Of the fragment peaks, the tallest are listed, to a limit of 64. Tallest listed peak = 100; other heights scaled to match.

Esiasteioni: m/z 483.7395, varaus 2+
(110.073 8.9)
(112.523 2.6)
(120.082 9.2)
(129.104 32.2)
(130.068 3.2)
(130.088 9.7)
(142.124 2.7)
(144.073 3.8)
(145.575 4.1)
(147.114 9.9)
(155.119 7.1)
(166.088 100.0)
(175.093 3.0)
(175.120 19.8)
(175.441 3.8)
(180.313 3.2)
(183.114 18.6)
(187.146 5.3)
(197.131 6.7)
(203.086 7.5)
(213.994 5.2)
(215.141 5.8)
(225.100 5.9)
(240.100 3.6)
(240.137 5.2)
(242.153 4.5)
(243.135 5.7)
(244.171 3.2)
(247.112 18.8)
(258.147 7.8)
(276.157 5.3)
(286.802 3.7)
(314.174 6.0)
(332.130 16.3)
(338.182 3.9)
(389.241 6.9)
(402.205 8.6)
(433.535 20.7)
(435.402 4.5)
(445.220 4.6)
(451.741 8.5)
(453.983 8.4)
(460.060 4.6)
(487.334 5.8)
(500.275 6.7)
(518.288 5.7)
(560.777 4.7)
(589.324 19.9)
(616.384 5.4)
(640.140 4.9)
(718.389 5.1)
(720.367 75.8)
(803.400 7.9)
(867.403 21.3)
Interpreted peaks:
147.114,y1+ +K
276.157,y2+ +E
389.241,y3+ +L
518.288,y4+ +E
589.324,y5+ +A
720.367,y6+ +M
867.403,y7+ +M[Oxidation]
247.112,b2+ +VM[Oxidation]
129.104,y1-H2O+
130.088,y1-NH3+
258.147,y2-H2O+
500.275,y4-H2O+
803.400,y7-CH4SO+
183.114,b2-CH4SO+
451.741,prec-CH4SO++
314.174,int AEL
332.130,int MAE
Possible peptides:
- VM[Oxidation]MAELEK (prob. 99%)
Mods: oxidation on M2
Theoretical neutral mass: 965.4562 Da
Precursor mass error: +8.5 ppm
Explained intensity: 47%

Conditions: The biological source of the sample is Homo sapiens. Enzyme used for proteolysis: trypsin. Fragmentation technique: HCD.